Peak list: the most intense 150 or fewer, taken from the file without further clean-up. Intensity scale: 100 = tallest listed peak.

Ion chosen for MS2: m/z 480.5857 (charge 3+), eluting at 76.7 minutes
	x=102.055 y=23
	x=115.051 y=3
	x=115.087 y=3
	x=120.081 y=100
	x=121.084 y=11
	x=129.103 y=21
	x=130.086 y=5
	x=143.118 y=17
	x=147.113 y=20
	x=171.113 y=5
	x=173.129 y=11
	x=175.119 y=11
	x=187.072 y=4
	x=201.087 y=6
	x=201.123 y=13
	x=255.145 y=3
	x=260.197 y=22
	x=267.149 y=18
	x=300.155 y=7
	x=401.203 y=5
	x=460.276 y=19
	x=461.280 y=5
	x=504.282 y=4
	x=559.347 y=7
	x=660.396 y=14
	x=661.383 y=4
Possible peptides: {"FFGGEELTVAEIK": "very likely"}
PTMs: none
Calculated mass: 1438.7344 Da
Precursor error: +0.6 ppm
Intensity explained: 93%
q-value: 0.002
Measured neutral mass: 1438.735 Da
Peak identities:
ion	m/z
imm. E	102.06
int(GG)	115.05
imm. F	120.08
imm. F+i	121.08
y1-H2O	129.10
y1-NH3	130.09
int(VA-CO)	143.12
y1	147.11
int(VA)	171.11
int(TV-CO)	173.13
int(GE)	187.07
int(AE)	201.09
int(TV)	201.12
y2	260.20
a2	267.15
int(VAE)	300.16
int(TVAE)	401.20
y4	460.28
y4+i	461.28
y5	559.35
y6	660.40

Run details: Biological source: Microbacterium sp. Conditions of this sample: strain: HG3. Enzyme: trypsin. The mass spectrometer was Q Exactive HF.